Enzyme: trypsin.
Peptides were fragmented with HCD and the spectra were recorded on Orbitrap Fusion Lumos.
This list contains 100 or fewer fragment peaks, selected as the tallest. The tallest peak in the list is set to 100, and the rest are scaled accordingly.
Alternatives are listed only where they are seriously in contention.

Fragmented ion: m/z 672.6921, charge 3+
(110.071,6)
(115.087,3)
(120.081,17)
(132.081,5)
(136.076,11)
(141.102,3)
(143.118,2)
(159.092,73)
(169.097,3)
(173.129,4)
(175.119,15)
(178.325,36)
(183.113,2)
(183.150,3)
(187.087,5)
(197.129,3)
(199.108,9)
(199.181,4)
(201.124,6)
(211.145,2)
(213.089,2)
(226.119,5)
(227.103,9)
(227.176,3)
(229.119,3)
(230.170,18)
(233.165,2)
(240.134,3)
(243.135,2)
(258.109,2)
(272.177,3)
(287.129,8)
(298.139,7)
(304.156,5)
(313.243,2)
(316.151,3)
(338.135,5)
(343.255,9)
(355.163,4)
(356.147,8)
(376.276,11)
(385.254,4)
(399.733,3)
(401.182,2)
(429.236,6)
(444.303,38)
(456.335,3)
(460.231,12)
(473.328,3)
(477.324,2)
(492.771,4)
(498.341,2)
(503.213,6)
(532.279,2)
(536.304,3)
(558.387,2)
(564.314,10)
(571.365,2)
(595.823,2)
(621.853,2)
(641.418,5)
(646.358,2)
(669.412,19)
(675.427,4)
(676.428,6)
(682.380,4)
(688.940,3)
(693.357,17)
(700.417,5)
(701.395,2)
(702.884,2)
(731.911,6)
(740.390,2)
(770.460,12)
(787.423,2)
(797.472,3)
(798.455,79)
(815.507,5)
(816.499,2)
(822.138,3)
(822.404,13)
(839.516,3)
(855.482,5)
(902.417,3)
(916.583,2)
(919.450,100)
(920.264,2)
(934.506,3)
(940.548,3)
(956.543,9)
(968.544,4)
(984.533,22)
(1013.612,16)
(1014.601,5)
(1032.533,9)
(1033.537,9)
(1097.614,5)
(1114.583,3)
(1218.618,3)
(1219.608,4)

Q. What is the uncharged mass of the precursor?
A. It comes to 2015.054 Da, via (m/z − 1.00728) × 3.

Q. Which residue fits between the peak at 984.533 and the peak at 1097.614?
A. Gap 113.081: leucine or isoleucine (L/I), residue mass 113.084.

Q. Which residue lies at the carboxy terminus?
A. Arginine (R)

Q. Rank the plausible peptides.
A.
* (+229.16)-LTPQEWLPEEFLER, probability 0.99

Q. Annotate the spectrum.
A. y1 = 175.119; y4 = 564.314; y5 = 693.357; y6 = 822.404; y7 = 919.450; y7++ = 460.231; y8 = 1032.533; y9 = 1218.618; b1 = 343.255; b2 = 444.303; b4 = 669.412; b5 = 798.455; b6 = 984.533; b7 = 1097.614; y7-NH3 = 902.417; a4 = 641.418; a5 = 770.460; a6 = 956.543; int. LP-CO = 183.150; int. TP = 199.108; int. LP = 211.145; int. PQ = 226.119; int. PE = 227.103; int. LE = 243.135; int. QE = 258.109; int. PEE-H2O = 338.135; int. PQE = 355.163; int. PEE = 356.147; int. PEEF = 503.213; Imm-F = 120.081; Imm-W = 159.092; intact tag = 230.170; y8 13C = 1033.537

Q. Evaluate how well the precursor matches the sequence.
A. The theoretical m/z is 672.6928, which gives an error of -1.1 ppm.

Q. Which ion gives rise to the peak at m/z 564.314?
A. m/z 564.314 is due to y4, that is, the last 4 residues (FLER), charge 1+.